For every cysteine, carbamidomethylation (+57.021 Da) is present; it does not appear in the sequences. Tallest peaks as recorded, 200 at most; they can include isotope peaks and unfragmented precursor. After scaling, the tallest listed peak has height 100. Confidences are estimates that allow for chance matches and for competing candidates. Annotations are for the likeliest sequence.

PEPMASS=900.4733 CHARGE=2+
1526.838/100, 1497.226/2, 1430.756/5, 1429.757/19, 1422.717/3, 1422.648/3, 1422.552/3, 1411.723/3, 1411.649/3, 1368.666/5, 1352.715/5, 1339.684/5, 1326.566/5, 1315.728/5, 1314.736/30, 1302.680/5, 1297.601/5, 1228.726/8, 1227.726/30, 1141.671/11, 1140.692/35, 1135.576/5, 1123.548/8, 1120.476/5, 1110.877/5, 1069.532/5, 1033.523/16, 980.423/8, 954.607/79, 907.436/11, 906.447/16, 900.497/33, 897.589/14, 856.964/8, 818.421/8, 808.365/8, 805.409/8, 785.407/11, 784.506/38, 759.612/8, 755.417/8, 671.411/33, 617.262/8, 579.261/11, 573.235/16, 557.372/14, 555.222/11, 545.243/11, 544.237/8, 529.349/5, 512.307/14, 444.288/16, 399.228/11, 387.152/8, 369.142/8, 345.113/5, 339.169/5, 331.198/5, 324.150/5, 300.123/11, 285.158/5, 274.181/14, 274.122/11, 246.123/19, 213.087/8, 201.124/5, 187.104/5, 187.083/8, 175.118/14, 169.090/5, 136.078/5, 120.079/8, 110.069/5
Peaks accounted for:
175.118,y1+
444.288,y4+
557.372,y5+
671.411,y6+
784.506,y7+
897.589,y8+
954.607,y9+
1140.692,y10+
1227.726,y11+
1314.736,y12+
1429.757,y13+
1526.838,y14+
856.964,y15++
274.122,b2+
573.235,b5+
755.417,y14-NH3++
555.222,b5-H2O+
246.123,a2+
213.087,internal PD
285.158,internal NLG
387.152,internal PDSS
1228.726,y11+ iso1
1430.756,y13+ iso1
Sequence: SWPDSSWGILNLGLVR
Probability: 0.99
Calculated monoisotopic mass: 1798.9366 Da; Error: -2.5 ppm; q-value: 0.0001; Protein: Tetratricopeptide repeat protein like (CEY00_Acc32897, A0A2R6P3R1); Position in protein: 409-424; Protein's organism: Actinidia chinensis

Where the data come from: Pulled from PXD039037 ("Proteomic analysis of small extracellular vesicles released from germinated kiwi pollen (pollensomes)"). The specimen is from Actinidia chinensis. Sample conditions: material: extracellular vesicles from pollen; treatment: germinated pollen; medium: germination medium (10% sucrose, boric acid, calcium nitrate). Digest: trypsin. Data were collected on TripleTOF 6600.